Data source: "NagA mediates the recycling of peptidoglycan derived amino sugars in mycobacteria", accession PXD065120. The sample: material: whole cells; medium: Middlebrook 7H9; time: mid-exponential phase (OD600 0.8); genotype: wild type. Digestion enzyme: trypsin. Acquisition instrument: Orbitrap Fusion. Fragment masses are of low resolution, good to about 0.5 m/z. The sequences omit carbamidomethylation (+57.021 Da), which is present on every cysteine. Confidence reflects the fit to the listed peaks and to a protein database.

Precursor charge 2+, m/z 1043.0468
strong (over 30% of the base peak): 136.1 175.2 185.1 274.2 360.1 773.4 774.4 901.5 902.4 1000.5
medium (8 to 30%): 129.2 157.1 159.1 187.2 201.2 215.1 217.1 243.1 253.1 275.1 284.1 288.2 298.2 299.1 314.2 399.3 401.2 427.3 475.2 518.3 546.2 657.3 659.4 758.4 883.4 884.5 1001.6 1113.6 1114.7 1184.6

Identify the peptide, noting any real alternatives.
LALEPFDDALVQPSSIDVR
Reliability: secure, 99%

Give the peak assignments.
773.4 y7; 274.2 y2; 185.1 b2; 901.5 y8 or b8; 774.4 y7+i; 1000.5 y9; 175.2 y1; 1113.6 y10; 298.2 b3; 659.4 y6-17; 884.5 y8-17; 1184.6 y11 or b11; 157.1 a2 or y1-18; 399.3 a4; 883.4 b8-18 or y8-18; 1114.7 y10+i; 758.4 a7; 427.3 b4

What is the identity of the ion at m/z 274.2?
m/z 274.2 is identified as y2, representing the last 2 residues (VR), charge 1+.